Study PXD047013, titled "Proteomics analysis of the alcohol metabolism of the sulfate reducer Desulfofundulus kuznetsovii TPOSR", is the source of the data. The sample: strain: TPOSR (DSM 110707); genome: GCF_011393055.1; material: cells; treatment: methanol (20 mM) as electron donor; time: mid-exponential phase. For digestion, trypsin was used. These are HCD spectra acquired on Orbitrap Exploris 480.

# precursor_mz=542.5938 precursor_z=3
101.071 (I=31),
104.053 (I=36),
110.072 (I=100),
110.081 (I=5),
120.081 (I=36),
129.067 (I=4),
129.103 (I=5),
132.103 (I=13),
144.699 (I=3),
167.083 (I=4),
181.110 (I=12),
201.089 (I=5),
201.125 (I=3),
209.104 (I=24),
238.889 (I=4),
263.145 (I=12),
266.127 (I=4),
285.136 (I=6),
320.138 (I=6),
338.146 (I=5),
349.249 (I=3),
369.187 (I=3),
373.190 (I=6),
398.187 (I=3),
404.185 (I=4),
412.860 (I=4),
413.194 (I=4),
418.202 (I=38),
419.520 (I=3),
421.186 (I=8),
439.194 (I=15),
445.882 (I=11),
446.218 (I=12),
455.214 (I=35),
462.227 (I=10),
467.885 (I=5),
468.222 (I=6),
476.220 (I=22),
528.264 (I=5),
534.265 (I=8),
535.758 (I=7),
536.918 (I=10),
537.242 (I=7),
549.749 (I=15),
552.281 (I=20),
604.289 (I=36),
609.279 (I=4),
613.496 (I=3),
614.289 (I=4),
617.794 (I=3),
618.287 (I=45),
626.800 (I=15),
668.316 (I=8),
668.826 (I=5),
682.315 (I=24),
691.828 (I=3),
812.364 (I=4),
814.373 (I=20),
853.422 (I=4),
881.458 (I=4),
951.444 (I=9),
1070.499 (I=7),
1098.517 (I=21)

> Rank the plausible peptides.
  HAETLFDHFHQML	near certain, 99%

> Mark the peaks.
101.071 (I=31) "imm Q",
104.053 (I=36) "imm M",
110.072 (I=100) "imm H",
110.081 (I=5) "?",
120.081 (I=36) "imm F",
129.067 (I=4) "?",
129.103 (I=5) "?",
132.103 (I=13) "y1",
144.699 (I=3) "?",
167.083 (I=4) "?",
181.110 (I=12) "a2",
201.089 (I=5) "internal AE",
201.125 (I=3) "?",
209.104 (I=24) "b2",
238.889 (I=4) "?",
263.145 (I=12) "y2",
266.127 (I=4) "internal HQ",
285.136 (I=6) "internal HF",
320.138 (I=6) "b3-H2O",
338.146 (I=5) "b3",
349.249 (I=3) "?",
369.187 (I=3) "?",
373.190 (I=6) "y3-H2O",
398.187 (I=3) "y6-NH3^2",
404.185 (I=4) "?",
412.860 (I=4) "?",
413.194 (I=4) "internal FHQ",
418.202 (I=38) "?",
419.520 (I=3) "?",
421.186 (I=8) "b4-H2O",
439.194 (I=15) "b4",
445.882 (I=11) "?",
446.218 (I=12) "?",
455.214 (I=35) "y7-H2O^2",
462.227 (I=10) "?",
467.885 (I=5) "?",
468.222 (I=6) "?",
476.220 (I=22) "b8^2",
528.264 (I=5) "y4",
534.265 (I=8) "b5-H2O",
535.758 (I=7) "?",
536.918 (I=10) "prec-NH3^3",
537.242 (I=7) "?",
549.749 (I=15) "b9^2",
552.281 (I=20) "b5",
604.289 (I=36) "?",
609.279 (I=4) "b10-H2O^2",
613.496 (I=3) "?",
614.289 (I=4) "?",
617.794 (I=3) "?",
618.287 (I=45) "b10^2",
626.800 (I=15) "?",
668.316 (I=8) "?",
668.826 (I=5) "?",
682.315 (I=24) "b11^2",
691.828 (I=3) "?",
812.364 (I=4) "?",
814.373 (I=20) "b7",
853.422 (I=4) "?",
881.458 (I=4) "?",
951.444 (I=9) "b8",
1070.499 (I=7) "?",
1098.517 (I=21) "b9"

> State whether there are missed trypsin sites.
There are none.